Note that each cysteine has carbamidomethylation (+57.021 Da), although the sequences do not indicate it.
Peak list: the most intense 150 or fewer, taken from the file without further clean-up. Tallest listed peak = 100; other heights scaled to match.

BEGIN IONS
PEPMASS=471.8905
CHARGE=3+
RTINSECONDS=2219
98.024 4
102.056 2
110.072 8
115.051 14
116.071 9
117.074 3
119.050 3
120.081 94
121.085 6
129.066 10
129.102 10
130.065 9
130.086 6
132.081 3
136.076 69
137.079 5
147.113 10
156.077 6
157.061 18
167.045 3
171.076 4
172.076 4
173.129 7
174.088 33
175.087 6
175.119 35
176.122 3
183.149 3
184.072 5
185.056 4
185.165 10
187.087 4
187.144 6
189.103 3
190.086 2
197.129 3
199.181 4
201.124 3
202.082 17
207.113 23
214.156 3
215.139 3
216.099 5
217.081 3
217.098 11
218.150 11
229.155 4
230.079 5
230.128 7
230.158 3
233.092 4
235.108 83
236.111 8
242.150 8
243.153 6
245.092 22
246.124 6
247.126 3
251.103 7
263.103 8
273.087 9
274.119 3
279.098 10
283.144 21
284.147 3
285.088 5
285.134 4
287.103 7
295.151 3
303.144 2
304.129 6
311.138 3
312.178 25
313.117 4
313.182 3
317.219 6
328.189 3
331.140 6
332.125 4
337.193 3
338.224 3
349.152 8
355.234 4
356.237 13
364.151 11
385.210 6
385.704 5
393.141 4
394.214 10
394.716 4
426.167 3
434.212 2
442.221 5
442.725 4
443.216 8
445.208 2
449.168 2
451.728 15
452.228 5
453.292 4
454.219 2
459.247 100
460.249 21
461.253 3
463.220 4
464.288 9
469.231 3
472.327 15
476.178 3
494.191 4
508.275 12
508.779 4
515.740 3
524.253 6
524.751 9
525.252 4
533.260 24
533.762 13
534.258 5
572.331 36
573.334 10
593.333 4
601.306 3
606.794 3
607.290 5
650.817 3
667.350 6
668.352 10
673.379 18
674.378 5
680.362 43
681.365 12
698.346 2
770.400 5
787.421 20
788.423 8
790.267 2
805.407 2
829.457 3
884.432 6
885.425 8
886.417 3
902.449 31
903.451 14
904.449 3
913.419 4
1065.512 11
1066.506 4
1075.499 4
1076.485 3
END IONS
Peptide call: NSFYDNTIFHR [99%]
Mods: none | Elemental formula: C64H88N18O19 | Calculated monoisotopic mass: 1412.6473 Da | Intensity explained: 67% | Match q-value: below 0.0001 | Source protein: Peptidyl-prolyl cis-trans isomerase (ppiB, A0A6L9JPU9) | Taxon: Photorhabdus laumondii | Precursor neutral mass: 1412.650 Da
Interpreted peaks:
y3 459.25
F immonium 120.08
internal SF 235.11
Y immonium 136.08
y4 572.33
y1 175.12
a2 174.09
y7 902.45
y2 312.18
y8²⁺ 533.26
internal SF-CO 207.11
internal FY-CO 283.14
y3 13C 460.25
y6 787.42
y5 673.38
b2 202.08
y7²⁺ 451.73
y7 13C 903.45
y8²⁺ 13C 533.76
internal SF-H2O 217.10
y8 1065.51
internal YD 279.10
y4 13C 573.33
y6²⁺ 394.21
y8-NH3²⁺ 524.75
y7-NH3²⁺ 443.22
y6 13C 788.42
H immonium 110.07
y7-NH3 885.43
internal SF 13C 236.11
b3 349.15
y3²⁺ 230.13
internal YD-CO 251.10
internal TI-CO 187.14
F immonium 13C 121.09
y8-H2O²⁺ 524.25
a2 13C 175.09
b3-H2O 331.14
y6-H2O²⁺ 385.21
y7-H2O 884.43
y5 13C 674.38
y7²⁺ 13C 452.23
y8²⁺ 13C2 534.26
y6-NH3 770.40
b2-H2O 184.07
internal DN 230.08
internal NT 216.10
y9²⁺ 13C 607.29
Y immonium 13C 137.08
y6-NH3²⁺ 385.70
y3-NH3 442.22
y8-NH3²⁺ 13C 525.25
y6²⁺ 13C 394.72
b3-NH3 332.13
internal YDNT 494.19
y8 13C 1066.51
b2-NH3 185.06
internal YDN 393.14
internal FH 285.13
y9²⁺ 606.79
internal TI-H2O 197.13
internal FY 311.14
y2-NH3 295.15
internal FYD 426.17
y5²⁺ 337.19
internal TI 215.14
y7-NH3 13C 886.42
y5-H2O²⁺ 328.19
y7 13C2 904.45
y2 13C 313.18
internal FY-CO 13C 284.15
y3 13C2 461.25
y1 13C 176.12

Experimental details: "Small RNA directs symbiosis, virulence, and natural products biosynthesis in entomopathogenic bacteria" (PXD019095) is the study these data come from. Sample origin: Photorhabdus laumondii. Protein cleavage by trypsin. Data acquired on Q Exactive.